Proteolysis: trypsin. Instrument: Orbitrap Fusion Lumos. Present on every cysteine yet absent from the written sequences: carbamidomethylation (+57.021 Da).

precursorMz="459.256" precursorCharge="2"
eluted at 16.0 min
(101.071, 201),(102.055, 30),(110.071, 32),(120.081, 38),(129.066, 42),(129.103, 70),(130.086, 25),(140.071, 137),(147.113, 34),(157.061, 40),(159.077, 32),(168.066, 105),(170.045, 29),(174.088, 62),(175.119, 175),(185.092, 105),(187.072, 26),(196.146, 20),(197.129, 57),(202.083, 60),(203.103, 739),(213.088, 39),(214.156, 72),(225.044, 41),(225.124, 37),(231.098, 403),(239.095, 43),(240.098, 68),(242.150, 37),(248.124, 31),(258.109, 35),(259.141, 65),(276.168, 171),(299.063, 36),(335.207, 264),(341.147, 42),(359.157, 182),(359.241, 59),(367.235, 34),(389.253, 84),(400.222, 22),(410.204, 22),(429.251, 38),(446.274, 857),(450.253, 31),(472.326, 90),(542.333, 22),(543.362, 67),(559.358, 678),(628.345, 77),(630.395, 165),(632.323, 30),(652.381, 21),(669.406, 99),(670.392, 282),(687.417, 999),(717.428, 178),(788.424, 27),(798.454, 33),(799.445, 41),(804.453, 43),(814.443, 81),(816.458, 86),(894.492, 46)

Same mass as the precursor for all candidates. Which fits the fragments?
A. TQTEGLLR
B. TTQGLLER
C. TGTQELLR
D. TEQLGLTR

D fits best. Matching b and y ions: 2 for A, 3 for B, 3 for C and 9 for D.

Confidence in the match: high, 99%
Fragment matches: 175.119 y1, 276.168 y2, 389.253 y3, 446.274 y4, 559.358 y5, 687.417 y6, 816.458 y7, 231.098 b2, 359.157 b3, 259.141 y2-NH3, 429.251 y4-NH3, 542.333 y5-NH3, 669.406 y6-H2O, 670.392 y6-NH3, 335.207 y6-H2O 2+, 798.454 y7-H2O, 400.222 y7-NH3 2+, 213.088 b2-H2O, 341.147 b3-H2O, 203.103 a2, 450.253 parent-H2O 2+, 214.156 int. QL-CO, 240.098 int. EQ-H2O, 242.150 int. QL, 258.109 int. EQ, 101.071 imm Q, 102.055 imm E